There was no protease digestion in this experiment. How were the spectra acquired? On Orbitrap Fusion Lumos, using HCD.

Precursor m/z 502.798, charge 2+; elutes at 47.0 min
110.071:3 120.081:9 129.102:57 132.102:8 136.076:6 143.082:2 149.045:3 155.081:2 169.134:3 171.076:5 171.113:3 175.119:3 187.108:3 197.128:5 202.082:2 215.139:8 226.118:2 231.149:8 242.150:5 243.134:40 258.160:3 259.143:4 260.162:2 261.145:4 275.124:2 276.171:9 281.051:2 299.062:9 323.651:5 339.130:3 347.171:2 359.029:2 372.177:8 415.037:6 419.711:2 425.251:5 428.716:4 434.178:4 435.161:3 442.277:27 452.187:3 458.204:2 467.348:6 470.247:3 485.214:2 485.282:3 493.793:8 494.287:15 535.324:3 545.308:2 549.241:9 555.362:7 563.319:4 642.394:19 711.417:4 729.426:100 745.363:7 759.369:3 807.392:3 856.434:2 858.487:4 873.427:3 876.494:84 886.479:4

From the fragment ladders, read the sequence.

The precursor at m/z 502.798, charge 2+, has a neutral mass of 1003.581 Da.

y ladder from the C-terminus, baseline water + proton = 19.018:
y1 175.119: +156.101 = R
y? 442.277: +267.158 = a stretch of undetermined residues
y? 555.362: +113.085 = L/I
y? 642.394: +87.032 = S
y? 729.426: +87.032 = S
y? 876.494: +147.068 = F
Gap between the last y ion and the whole peptide (MH+): 128.09 = K

The b series goes from the N-terminus, and its starting value is a proton (1.007):
b2 276.171: +275.164 = tentatively F + K, order unknown
b? 563.319: +287.148 = tentatively M + R, order unknown

Sequence with mass gaps: KFSSL(267.158 Da)R. L = Leu or Ile.

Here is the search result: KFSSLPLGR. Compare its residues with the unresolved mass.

- PLG: calculated 267.158, observed 267.158
Peptide mass: 1003.581 Da (calculated).

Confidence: 99%
Explained peaks:
- 175.119: y1
- 442.277: y4
- 555.362: y5
- 642.394: y6
- 729.426: y7
- 876.494: y8
- 276.171: b2
- 563.319: b5
- 425.251: y4-NH3
- 711.417: y7-H2O
- 858.487: y8-H2O
- 258.160: b2-H2O
- 259.143: b2-NH3
- 545.308: b5-H2O
- 535.324: a5
- 493.793: parent-H2O 2+
- 494.287: parent-NH3 2+
- 171.113: internal-LG
- 120.081: immonium F